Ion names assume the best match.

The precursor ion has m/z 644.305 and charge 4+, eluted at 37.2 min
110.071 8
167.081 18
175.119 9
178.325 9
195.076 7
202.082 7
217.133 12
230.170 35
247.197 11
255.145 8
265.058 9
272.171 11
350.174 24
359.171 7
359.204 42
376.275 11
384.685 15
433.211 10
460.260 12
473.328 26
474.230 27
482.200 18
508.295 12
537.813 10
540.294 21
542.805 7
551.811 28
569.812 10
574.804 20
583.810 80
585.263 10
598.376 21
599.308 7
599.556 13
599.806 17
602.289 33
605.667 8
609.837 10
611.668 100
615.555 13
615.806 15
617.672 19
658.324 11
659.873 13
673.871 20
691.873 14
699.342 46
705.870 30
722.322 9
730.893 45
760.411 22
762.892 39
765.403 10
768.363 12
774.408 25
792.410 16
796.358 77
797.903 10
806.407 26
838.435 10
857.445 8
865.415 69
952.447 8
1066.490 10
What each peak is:
- 175.119: y1 +R
- 272.171: y2 +P
- 359.204: y3 +S
- 474.230: y4 +D
- 602.289: y5 +Q
- 699.342: y6 +P
- 350.174: y6²⁺
- 482.200: y8²⁺ +PS(ph)
- 460.260: b2 +(tmt)-TE
- 722.322: b4 +M(ox)D
- 540.294: b5²⁺ +K(tmt)
- 583.810: b6²⁺ +S
- 705.870: b8²⁺ +PF
- 762.892: b9²⁺ +N
- 806.407: b10²⁺ +S
- 255.145: y2-NH3
- 585.263: y5-NH3
- 768.363: y7-H3PO4
- 384.685: y7-H3PO4²⁺
- 865.415: y8-H3PO4
- 433.211: y8-H3PO4²⁺
- 952.447: y9-H3PO4
- 1066.490: y10-H3PO4
- 658.324: b4-CH4SO
- 574.804: b6-H2O²⁺
- 202.082: internal NS
- 265.058: internal PS(ph)
- 359.171: internal PFN
- 230.170: intact tag
Putative peptide: (tmt)-TEM(ox)DK(tmt)SPFNSPS(ph)PQDSPR
Conf.: very high, 99%
Runners-up: -
Modifications: a TMT 6/10/11-plex tag on the N-terminus, oxidation on M3, a TMT 6/10/11-plex tag on K5 and phosphorylation on S12
Matched intensity: 50%
Residues whose order the peaks leave open: T1-E2, M3-D4, P7-F8, P11-S12

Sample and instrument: organism=Mus musculus. Sample conditions: strain: C57BL/6J; material: quadriceps muscle; extract: TiO2 phosphopeptide enrichment (acetyl-lysine flow-through); sex: male; mixed groups: young, aged, aged + Corylin, pooled reference. Protein cleavage by trypsin. Data acquired on Orbitrap Fusion Lumos.